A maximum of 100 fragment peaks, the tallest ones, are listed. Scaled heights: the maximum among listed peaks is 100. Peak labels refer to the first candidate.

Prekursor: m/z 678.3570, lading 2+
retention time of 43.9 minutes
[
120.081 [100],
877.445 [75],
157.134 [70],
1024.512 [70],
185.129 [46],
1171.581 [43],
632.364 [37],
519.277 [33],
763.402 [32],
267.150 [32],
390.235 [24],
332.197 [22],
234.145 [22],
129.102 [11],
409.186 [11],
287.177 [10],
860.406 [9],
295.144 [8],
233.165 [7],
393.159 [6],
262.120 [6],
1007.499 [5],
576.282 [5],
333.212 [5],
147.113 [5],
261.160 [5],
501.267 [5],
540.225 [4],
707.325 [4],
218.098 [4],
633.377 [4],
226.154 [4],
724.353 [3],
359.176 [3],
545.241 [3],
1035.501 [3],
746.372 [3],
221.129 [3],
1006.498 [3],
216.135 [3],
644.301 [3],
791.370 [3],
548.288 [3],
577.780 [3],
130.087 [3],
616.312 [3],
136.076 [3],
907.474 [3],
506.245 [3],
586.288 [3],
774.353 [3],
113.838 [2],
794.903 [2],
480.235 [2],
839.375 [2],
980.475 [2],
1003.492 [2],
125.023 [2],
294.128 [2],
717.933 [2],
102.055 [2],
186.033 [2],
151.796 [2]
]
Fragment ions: 147.113 = y(1) +K | 234.145 = y(2) +S | 333.212 = y(3) +V | 390.235 = y(4) +G | 519.277 = y(5) +E | 632.364 = y(6) +I | 763.402 = y(7) +M | 877.445 = y(8) +N | 1024.512 = y(9) +F | 1171.581 = y(10) +F | 185.129 = b(2) +AL | 332.197 = b(3) +F | 724.353 = b(6) +FNM | 129.102 = y(1)-H2O | 130.087 = y(1)-NH3 | 216.135 = y(2)-H2O | 501.267 = y(5)-H2O | 746.372 = y(7)-NH3 | 1006.498 = y(9)-H2O | 577.780 = y(10)-NH3(2+) | 576.282 = b(5)-NH3 | 707.325 = b(6)-NH3 | 157.134 = a(2) | 233.165 = LF-CO internal | 261.160 = LF internal | 262.120 = FN internal | 267.150 = FF-CO internal | 295.144 = FF internal | 359.176 = NMI internal | 393.159 = FNM internal | 409.186 = FFN internal | 506.245 = FNMI internal | 540.225 = FFNM internal | 102.055 = immonium E | 120.081 = immonium F
Best hit: ALFFNMIEGVSK
Match confidence: 0.99
Runners-up: none found
PTMs: none
Calculated monoisotopic mass: 1354.6955 Da
Mass error: +2.9 ppm
Matched intensity: 89%
Bond coverage: 10 of 11
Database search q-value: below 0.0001
Protein match: Large ribosomal subunit protein uL6 (rplF, F0RF07)
Taxon: Cellulophaga lytica
Neutral mass: 1354.699 Da

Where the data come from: The study's record names Cellulophaga lytica and Pseudosulfitobacter pseudonitzschiae. Recorded for this sample: material: cells from agar colonies; medium: RMAR agar (1.2% agar). Proteins were digested with trypsin. Run on Orbitrap Exploris 480, fragmented with HCD.